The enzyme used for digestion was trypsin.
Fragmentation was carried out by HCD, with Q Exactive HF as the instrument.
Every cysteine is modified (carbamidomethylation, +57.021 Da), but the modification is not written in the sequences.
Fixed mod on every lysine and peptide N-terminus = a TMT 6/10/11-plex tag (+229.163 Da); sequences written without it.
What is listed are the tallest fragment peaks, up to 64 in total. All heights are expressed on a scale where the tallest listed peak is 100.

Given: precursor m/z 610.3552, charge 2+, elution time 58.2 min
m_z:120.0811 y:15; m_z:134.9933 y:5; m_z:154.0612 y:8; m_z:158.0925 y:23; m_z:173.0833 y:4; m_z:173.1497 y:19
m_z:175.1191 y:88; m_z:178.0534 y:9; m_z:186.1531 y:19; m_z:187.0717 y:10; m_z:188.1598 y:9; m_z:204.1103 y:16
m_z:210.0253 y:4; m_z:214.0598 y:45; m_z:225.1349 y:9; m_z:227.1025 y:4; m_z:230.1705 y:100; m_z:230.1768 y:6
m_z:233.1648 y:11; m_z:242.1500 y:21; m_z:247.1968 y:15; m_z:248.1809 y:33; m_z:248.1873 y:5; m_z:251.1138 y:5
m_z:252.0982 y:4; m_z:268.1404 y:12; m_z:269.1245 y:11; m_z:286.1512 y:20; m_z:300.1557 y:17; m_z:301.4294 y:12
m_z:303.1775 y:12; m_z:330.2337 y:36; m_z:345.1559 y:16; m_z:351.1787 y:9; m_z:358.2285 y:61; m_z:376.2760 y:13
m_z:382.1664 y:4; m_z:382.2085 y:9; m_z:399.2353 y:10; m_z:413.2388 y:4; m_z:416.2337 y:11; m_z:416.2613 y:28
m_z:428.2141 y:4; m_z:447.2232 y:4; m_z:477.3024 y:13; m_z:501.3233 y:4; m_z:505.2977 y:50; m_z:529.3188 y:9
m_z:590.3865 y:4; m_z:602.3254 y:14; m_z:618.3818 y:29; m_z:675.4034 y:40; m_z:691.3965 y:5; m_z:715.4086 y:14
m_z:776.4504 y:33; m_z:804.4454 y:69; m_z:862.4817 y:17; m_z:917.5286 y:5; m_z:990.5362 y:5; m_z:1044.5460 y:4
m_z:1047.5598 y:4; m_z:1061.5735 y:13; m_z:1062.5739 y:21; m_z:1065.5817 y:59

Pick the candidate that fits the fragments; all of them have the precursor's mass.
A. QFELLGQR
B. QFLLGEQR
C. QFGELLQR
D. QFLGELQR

D = QFLGELQR.

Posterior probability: 99%
Marked peaks:
230.1705: intact tag
175.1191: y1
804.4454: b5
358.2285: b1
505.2977: b2
675.4034: b4
330.2337: a1
776.4504: a5
618.3818: b3
416.2613: y3
158.0925: y1-NH3
242.1500: internal LQ
286.1512: y2-NH3
300.1557: internal LGE
862.4817: y7
120.0811: imm(F)
715.4086: y6
602.3254: y5
477.3024: a2
303.1775: y2
187.0717: internal GE
399.2353: y3-NH3
917.5286: b6
447.2232: internal FLGE
590.3865: a3
428.2141: internal GELQ
413.2388: internal LGEL